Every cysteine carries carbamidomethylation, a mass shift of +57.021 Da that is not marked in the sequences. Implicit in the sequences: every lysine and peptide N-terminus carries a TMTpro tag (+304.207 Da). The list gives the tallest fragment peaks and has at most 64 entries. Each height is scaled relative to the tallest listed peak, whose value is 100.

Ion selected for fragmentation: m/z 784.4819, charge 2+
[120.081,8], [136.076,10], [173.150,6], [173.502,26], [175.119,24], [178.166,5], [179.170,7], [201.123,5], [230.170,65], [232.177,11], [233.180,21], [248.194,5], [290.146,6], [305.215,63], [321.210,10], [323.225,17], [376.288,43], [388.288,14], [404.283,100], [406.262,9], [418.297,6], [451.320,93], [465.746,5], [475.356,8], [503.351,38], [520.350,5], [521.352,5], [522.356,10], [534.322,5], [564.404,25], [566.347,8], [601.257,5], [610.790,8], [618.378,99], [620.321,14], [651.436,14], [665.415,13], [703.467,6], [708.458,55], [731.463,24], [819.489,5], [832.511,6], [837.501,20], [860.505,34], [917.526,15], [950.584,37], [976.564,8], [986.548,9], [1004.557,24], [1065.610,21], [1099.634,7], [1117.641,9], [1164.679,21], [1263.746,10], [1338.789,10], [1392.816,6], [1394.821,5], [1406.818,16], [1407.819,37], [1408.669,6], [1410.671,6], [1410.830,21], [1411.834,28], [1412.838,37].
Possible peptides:
1) VVDLEGSLK (99%)
Modifications: only the fixed ones
Molecular formula: C58[13C]14H124N12[15N]4O21
Monoisotopic mass: 1566.9478 Da
Precursor mass error: +0.9 ppm
Residues whose order the peaks leave open: none
Peak identities: 404.28 = b(1); 618.38 = b(3); 451.32 = y(1); 305.22 = cleaved tag; 708.46 = y(4); 376.29 = a(1); 503.35 = b(2); 950.58 = y(6); 860.51 = b(5); 564.40 = y(2); 1004.56 = b(7); 731.46 = b(4); 1164.68 = y(8); 1065.61 = y(7); 837.50 = y(5); 917.53 = b(6); 651.44 = y(3); 1117.64 = b(8); 986.55 = b(7)-H2O; 976.56 = a(7); 475.36 = a(2); 1099.63 = b(8)-H2O; 703.47 = a(4); 832.51 = a(5); 819.49 = y(5)-H2O; 201.12 = internal SL

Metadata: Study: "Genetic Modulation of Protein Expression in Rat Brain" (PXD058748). Sample origin: Rattus norvegicus. The sample: material: whole brain. Proteins were subjected to digestion with trypsin. Fragment spectra were generated by HCD and measured on Orbitrap Fusion.